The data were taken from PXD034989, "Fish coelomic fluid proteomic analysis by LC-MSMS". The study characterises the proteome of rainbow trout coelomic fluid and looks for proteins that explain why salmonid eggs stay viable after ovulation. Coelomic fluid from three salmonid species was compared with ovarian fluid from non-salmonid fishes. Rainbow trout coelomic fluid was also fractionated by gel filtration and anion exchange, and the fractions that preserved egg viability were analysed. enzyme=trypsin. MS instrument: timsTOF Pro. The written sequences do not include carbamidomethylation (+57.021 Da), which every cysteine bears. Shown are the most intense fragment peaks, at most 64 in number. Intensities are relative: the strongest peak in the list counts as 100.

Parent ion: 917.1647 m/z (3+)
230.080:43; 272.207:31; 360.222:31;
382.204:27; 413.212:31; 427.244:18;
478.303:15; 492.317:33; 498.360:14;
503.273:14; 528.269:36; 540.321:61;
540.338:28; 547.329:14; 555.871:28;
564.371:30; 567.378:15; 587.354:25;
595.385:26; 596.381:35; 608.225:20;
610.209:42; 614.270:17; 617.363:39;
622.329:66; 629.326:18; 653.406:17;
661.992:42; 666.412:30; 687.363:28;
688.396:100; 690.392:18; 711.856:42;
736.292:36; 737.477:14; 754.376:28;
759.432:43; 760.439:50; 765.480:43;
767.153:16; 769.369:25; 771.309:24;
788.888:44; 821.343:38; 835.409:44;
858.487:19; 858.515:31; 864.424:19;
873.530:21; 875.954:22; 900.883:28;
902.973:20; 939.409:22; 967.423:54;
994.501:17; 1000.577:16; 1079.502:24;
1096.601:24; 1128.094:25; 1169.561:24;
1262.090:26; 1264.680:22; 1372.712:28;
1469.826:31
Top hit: ILPTAVGLPM[Oxidation]EFSLYTAAVAAASVNVK
P(correct): 0.90
Modifications: oxidation on M10
Formula: C126H205N29O37S
Matched intensity: 21%
Bond coverage: 10 of 26
Order not fixed by the main ion series: I1-V6, G7-L8, P9-S13, Y15-T16, A22-V24, N25-K27
Fragment assignments:
y3	360.222
y6	617.363
y7	688.396
y8	759.432
y9	858.515
y11	1000.577
y13	1264.680
b6	595.385
b8	765.480
b13	1372.712
b5-H2O	478.303